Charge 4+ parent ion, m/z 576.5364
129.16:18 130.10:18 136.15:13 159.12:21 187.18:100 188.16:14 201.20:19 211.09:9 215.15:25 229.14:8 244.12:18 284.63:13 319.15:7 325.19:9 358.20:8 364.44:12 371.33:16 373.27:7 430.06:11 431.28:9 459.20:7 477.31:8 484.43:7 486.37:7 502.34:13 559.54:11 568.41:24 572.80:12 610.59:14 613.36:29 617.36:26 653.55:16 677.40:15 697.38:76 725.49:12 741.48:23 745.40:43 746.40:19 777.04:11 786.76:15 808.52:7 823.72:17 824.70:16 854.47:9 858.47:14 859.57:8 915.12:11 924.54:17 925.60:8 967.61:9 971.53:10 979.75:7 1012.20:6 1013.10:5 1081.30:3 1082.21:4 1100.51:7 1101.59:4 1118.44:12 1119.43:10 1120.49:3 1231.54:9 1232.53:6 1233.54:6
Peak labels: 136.15 is immonium Y, 159.12 is immonium W, 187.18 is a2, 215.15 is b2, 373.27 is y6^2, 430.06 is y7^2, 486.37 is y8^2, 502.34 is y4, 610.59 is y14^3, 617.36 is y5, 653.55 is y15^3, 697.38 is y16^3, 725.49 is y11^2, 745.40 is y6, 746.40 is y6+i, 854.47 is b7, 858.47 is y7, 859.57 is y7+i, 915.12 is y14^2, 971.53 is y8, 979.75 is y15^2, 1100.51 is y9
Rank 1: TLMENQHWYELIQDAQKR
ID confidence: confident
Competing matches: none close
Mods: none | Chemical formula: C101H155N29O31S | Theoretical neutral mass: 2302.1165 Da | Backbone bonds with an ion: 10 of 17 | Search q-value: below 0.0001 | Protein match: Probable helicase senataxin (Setx, A2AKX3)

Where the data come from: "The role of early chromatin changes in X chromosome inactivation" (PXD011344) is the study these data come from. Source species: Mus musculus. The sample: strain: TX1072 female embryonic stem cell line or derived clone; material: embryonic stem cell nuclear extract; extract: anti-FLAG immunoprecipitation, on-bead digest. Peptides were generated by digestion with trypsin. Spectra were recorded on Orbitrap Fusion using HCD fragmentation. MS2 resolution: low (0.5 m/z tolerance).